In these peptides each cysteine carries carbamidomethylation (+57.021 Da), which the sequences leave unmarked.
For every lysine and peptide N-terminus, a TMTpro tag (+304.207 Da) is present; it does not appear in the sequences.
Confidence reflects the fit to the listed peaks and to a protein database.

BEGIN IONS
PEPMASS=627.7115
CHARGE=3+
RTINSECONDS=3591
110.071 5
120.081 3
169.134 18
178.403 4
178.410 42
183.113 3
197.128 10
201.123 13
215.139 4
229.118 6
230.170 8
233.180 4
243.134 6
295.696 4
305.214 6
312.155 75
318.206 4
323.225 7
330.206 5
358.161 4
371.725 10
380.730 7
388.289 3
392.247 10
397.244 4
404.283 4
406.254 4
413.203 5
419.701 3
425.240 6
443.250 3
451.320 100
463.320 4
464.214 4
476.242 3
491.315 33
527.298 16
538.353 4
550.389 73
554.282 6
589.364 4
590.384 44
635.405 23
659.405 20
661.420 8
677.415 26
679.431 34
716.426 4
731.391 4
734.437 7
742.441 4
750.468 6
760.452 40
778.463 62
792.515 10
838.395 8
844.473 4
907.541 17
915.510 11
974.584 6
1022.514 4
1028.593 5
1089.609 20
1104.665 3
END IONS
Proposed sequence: SVVSTPVDLEVK, 0.99
Molecular formula: C72[13C]14H147N15[15N]4O26; Matched intensity: 74%; Cleavages seen: 10 of 11; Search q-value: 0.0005; Protein match: Sterol regulatory element-binding protein cleavage-activating protein (SCAP, Q12770); Protein positions: 367-378
Interpreted peaks: 169.134 int. PV-CO; 197.128 int. PV; 201.123 int. DL-CO; 215.139 int. LE-CO; 229.118 int. DL; 243.134 int. LE; 305.214 whole tag; 312.155 int. PVD; 358.161 int. DLE; 392.247 b1; 413.203 int. TPVD; 425.240 int. PVDL; 451.320 y1; 463.320 a2; 491.315 b2; 550.389 y2; 554.282 int. PVDLE; 590.384 b3; 659.405 b4-H2O; 661.420 y3-H2O; 677.415 b4; 679.431 y3; 750.468 a5; 760.452 b5-H2O; 778.463 b5; 792.515 y4; 907.541 y5; 974.584 b7; 1089.609 b8

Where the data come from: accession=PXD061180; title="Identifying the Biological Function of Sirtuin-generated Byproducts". organism=Homo sapiens. Sample conditions: strain: HCT116; material: cell lysate; extract: soluble fraction after 48-58 °C heat gradient; multiplexed treatments: water control, O-acetyl-ADP-ribose, ADP-ribose, nicotinamide, NAD, AMP (1 mM each). Protease: trypsin. Fragmentation by HCD; spectra measured on Orbitrap Fusion Lumos.